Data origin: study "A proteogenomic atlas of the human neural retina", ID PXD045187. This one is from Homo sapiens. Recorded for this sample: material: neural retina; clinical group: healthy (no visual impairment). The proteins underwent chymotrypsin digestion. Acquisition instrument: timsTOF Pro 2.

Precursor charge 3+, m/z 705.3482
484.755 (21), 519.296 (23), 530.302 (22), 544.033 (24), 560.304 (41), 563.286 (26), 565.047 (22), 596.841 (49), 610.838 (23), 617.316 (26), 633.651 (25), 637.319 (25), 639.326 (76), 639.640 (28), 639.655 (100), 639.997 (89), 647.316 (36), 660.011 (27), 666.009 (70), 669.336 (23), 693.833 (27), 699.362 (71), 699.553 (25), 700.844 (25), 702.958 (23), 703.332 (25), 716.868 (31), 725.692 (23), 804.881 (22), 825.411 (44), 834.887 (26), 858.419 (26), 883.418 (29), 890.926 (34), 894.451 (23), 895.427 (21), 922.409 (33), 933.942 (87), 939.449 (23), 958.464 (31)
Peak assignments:
y9: 922.409
y12^2 +LGK: 610.838
y16^2: 825.411
y18^2 +HE: 958.464
b8: 894.451
b11^2 +LGK: 596.841
b17^2: 883.418
b18^2 +T: 933.942
precursor-H2O^3: 699.362
Shortlist:
  VVHEKADDLGKGGNEESTKT: 0.75
  something else: 0.25